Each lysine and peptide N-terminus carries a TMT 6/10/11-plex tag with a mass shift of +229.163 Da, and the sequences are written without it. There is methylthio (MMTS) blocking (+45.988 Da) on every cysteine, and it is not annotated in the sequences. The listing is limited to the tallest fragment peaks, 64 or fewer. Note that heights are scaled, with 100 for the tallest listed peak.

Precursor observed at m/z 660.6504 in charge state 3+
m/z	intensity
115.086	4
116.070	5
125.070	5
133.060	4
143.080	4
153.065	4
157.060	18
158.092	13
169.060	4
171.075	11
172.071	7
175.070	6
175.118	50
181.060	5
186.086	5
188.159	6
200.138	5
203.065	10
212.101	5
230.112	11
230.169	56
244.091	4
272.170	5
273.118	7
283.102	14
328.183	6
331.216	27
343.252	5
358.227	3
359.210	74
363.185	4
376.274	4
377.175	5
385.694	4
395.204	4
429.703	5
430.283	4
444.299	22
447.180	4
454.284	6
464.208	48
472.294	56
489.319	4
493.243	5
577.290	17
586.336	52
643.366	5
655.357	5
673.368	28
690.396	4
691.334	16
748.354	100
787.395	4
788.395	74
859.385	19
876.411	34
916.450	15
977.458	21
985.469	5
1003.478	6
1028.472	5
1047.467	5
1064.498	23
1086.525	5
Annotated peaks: y1 175.118, y3 377.175, y4 464.208, y5 577.290, y6 691.334, y7 748.354, y8 876.411, y9 977.458, y10 1064.498, b1 359.210, b2 472.294, b3 586.336, b4 673.368, b5 788.395, b6 916.450, b7 1003.478, y1-17 158.092, y2-17 273.118, y4-17 447.180, y8-17 859.385, y8-18^2+ 429.703, y10-17 1047.467, b2-18 454.284, b4-18 655.357, b7-18 985.469, b8-18 1086.525, a1 331.216, a2 444.299, SS-18 internal 157.060, GN internal 172.071, SS internal 175.070, QG internal 186.086, SD internal 203.065, TQ-18 internal 212.101, TQ internal 230.112, DQ internal 244.091, cleaved tag 230.169
Best candidate: EINSDQSTQGNISSDR
P(correct): 99%
Alternatives: none in contention
PTMs: only the fixed ones; Calculated monoisotopic mass: 1978.9395 Da; Cleavages seen: 14 of 15; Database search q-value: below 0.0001; Order not shown by the fragments: S14-D15

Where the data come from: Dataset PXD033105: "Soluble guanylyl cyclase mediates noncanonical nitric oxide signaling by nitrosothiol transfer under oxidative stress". The study's record names Mus musculus and Rattus norvegicus. The peptides result from digestion with trypsin. MS used: Q Exactive HF.